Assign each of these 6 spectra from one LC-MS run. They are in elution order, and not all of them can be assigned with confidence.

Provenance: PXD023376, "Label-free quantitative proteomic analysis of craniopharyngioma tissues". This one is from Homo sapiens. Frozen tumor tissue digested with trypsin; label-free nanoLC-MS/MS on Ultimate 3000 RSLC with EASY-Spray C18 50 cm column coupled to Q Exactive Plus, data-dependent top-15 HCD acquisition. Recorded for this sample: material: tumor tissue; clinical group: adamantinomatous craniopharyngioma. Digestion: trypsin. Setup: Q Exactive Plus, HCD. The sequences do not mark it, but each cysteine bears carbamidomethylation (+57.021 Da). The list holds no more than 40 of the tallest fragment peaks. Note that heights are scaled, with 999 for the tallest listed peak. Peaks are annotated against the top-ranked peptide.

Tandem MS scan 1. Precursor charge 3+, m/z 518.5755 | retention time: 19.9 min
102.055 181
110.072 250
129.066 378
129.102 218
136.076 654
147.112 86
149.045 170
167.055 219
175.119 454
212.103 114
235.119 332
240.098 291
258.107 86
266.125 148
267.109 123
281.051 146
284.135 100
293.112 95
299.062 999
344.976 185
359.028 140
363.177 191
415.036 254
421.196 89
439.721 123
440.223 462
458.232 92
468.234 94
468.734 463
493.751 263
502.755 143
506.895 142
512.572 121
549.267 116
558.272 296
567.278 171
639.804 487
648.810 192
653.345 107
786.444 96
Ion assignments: 175.119 = y1 +R; 502.755 = y8^2+; 567.278 = y9^2+ +E; 648.810 = y10^2+ +Y; 258.107 = b2 +EQ; 458.232 = y7-H2O^2+; 493.751 = y8-H2O^2+; 558.272 = y9-H2O^2+; 639.804 = y10-H2O^2+; 240.098 = b2-H2O; 102.055 = a1; 512.572 = parent-H2O^3+; 136.076 = Imm-Y
Putative peptide: EQYEAMAERN[Deamidated]RR (45%) or EQYEAMAERNR[Deamidated]R (10%) or another sequence or form (45%)
The site of the modification is ambiguous.

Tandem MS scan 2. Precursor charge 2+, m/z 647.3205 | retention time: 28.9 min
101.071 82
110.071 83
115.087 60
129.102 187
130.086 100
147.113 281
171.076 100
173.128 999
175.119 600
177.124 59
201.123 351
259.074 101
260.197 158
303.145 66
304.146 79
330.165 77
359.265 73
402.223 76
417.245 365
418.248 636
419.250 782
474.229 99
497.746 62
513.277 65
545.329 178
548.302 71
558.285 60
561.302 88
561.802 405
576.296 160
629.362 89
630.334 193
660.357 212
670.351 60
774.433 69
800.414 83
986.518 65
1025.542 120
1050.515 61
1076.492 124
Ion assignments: 147.113 = y1 +K; 260.197 = y2 +I; 359.265 = y3 +V; 545.329 = y5 +GE; 660.357 = y6 +D; 201.123 = b2 +TV; 330.165 = b3 +E; 129.102 = y1-H2O; 130.086 = y1-NH3; 800.414 = y7-NH3; 474.229 = y8-NH3^2+; 1076.492 = y9-NH3; 173.128 = a2
Putative peptide: TVEM[Oxidation]R[Deamidated]DGEVIK (90%)
Precursor mass error: -1.4 ppm; Protein: Glial fibrillary acidic protein (GFAP, P14136); Location: 412-422

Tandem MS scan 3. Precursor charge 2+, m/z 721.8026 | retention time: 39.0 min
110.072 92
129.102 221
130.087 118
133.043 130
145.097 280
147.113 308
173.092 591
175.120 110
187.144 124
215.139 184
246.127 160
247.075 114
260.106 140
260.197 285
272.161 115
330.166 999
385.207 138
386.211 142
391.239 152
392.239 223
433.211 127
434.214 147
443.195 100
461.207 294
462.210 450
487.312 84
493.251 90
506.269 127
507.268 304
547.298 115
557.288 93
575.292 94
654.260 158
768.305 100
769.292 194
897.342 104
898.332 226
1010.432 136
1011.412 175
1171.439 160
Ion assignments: 147.113 = y1 +K; 654.260 = y5; 769.292 = y6 +N[Deamidated]; 898.332 = y7 +E; 1011.412 = y8 +I; 1171.439 = y9 +C; 173.092 = b2 +TA; 272.161 = b3 +V; 129.102 = y1-H2O; 130.087 = y1-NH3; 145.097 = a2; 133.043 = Imm-C(cam)
Putative peptide: TAVCIEN[Deamidated]SCMEK (95%)
Precursor mass error: +1.3 ppm; Protein: Periostin (POSTN, Q15063); Location: 464-475

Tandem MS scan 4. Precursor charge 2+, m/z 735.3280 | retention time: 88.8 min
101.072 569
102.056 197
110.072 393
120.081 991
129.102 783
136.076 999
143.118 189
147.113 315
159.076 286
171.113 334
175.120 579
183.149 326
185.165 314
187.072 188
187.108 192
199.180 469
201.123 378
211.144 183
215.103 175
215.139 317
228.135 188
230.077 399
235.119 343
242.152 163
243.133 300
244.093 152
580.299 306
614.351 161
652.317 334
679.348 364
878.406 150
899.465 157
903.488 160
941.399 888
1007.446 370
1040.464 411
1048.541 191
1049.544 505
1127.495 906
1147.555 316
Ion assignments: 175.120 = y1 +R; 878.406 = y7; 1007.446 = y8 +E; 215.103 = b2 +VD; 187.108 = a2; 102.056 = Imm-E; 120.081 = Imm-F
Putative peptide: VDFTEEEISNMR (60%) or VDFTEEEIN[Deamidated]NMK (5%) or another sequence or form (35%)
Another sequence also explains some of the peaks.

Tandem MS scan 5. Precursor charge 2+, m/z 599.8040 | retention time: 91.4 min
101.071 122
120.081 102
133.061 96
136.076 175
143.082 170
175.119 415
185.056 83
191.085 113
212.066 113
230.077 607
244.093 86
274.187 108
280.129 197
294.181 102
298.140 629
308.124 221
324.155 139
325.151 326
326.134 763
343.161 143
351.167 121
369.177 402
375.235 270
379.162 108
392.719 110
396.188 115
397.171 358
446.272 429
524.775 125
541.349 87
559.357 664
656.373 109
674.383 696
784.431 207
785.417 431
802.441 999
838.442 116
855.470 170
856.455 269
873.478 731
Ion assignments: none made
Putative peptide: not identified

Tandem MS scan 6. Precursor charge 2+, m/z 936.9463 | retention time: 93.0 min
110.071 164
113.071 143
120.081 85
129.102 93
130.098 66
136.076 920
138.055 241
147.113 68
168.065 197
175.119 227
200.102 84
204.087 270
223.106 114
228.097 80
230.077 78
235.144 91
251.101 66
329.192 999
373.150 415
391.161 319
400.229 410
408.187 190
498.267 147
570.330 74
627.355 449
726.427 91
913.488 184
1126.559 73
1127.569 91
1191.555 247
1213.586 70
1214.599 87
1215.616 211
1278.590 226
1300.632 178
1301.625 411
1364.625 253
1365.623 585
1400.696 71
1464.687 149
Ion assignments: 175.119 = y1 +R; 329.192 = y3 +PG; 400.229 = y4 +A; 570.330 = y6 +GL; 627.355 = y7 +G; 726.427 = y8 +V; 1364.625 = y14; 1126.559 = y12-CH4SO; 1300.632 = y14-CH4SO; 136.076 = Imm-Y; 1127.569 = y12-CH4SO isotope; 1301.625 = y14-CH4SO isotope; 1365.623 = y14 isotope
Putative peptide: RSYVSSGEM[Oxidation]MVGGLAPGR with an M+3 precursor (55%) or RSYVSSGEMM[Oxidation]VGGLAPGR with an M+3 precursor (30%) or another sequence or form (15%)
The site of the modification is ambiguous.
Protein: Glial fibrillary acidic protein (GFAP, P14136); Location: 12-29